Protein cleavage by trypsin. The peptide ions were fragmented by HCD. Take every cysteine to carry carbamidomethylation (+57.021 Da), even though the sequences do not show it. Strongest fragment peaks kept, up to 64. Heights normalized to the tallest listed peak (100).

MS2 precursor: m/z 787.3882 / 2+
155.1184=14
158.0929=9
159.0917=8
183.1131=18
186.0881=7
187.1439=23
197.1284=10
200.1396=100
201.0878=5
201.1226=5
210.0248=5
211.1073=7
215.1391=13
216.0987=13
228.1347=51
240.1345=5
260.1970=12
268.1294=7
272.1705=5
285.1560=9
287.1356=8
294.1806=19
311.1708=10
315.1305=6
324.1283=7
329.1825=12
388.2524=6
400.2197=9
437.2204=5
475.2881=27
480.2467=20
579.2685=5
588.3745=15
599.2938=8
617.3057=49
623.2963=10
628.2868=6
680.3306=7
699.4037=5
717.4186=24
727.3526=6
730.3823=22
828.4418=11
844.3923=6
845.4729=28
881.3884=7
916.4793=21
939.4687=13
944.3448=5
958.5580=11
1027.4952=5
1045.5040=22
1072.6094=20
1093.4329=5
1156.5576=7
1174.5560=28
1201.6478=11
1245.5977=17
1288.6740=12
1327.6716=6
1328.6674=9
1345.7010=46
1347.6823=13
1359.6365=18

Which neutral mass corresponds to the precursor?
The m/z less the proton mass (1.00728), all multiplied by 2, is 1572.762 Da.

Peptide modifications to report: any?
Nope.

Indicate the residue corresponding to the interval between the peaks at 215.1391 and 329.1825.
The separation is 114.0434, consistent with asparagine (N) at residue mass 114.0429.

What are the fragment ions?
* 294.1806 = y2
* 480.2467 = y4
* 617.3057 = y5
* 730.3823 = y6
* 916.4793 = y7
* 1045.5040 = y8
* 1174.5560 = y9
* 1245.5977 = y10
* 623.2963 = y10++
* 1359.6365 = y11
* 680.3306 = y11++
* 215.1391 = b2
* 329.1825 = b3
* 400.2197 = b4
* 844.3923 = b7
* 599.2938 = y5-H2O
* 1027.4952 = y8-H2O
* 1156.5576 = y9-H2O
* 579.2685 = y9-NH3++
* 197.1284 = b2-H2O
* 311.1708 = b3-H2O
* 939.4687 = b8-H2O
* 187.1439 = a2
* 287.1356 = TNA internal
* 315.1305 = NAE internal
* 324.1283 = HGE internal
* 159.0917 = imm(W)

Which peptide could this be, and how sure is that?
LTNAEEWIHGEFK
Conf.: 99%
Other candidates: none
Probably co-isolated: NLGSENLQELSQIK [z=2] - b2 228.1347, y2 260.1970, b3 285.1560, y4 475.2881, y5 588.3745, y6 717.4186, y7 845.4729, y8 958.5580, y9 1072.6094, y10 1201.6478, y11 1288.6740, y12 1345.7010